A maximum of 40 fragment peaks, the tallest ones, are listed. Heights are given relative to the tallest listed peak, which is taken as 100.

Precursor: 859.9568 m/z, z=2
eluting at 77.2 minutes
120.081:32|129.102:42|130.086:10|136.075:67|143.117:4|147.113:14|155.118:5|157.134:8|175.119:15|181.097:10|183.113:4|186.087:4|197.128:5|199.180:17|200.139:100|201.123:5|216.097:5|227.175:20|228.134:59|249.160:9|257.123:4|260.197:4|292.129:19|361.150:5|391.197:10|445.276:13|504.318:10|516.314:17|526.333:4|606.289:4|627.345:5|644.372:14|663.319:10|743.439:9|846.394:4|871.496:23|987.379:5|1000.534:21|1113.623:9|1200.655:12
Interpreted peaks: y1 (147.113); y2 (260.197); y4 (445.276); y5 (516.314); y6 (644.372); y7 (743.439); y9 (871.496); y10 (1000.534); y11 (1113.623); y12 (1200.655); b2 (228.134); b3 (391.197); b5 (606.289); y1-H2O (129.102); y1-NH3 (130.086); y6-NH3 (627.345); a2 (200.139); internal SL-H2O (183.113); internal GQ (186.087); internal SL (201.123); internal QS (216.097); internal QAG (257.123); internal YQ (292.129); imm. Y (136.075)
Matches: {"(+57.02)-GIYQSLEGAVQAGQLK": "more likely than not, 70%"}
Neutral mass: 1717.899 Da

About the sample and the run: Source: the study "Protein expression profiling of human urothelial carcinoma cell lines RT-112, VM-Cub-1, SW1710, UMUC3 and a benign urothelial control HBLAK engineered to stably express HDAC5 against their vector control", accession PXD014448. Source organism: Homo sapiens. The proteins underwent trypsin digestion. Spectra from Q Exactive, fragmentation method HCD.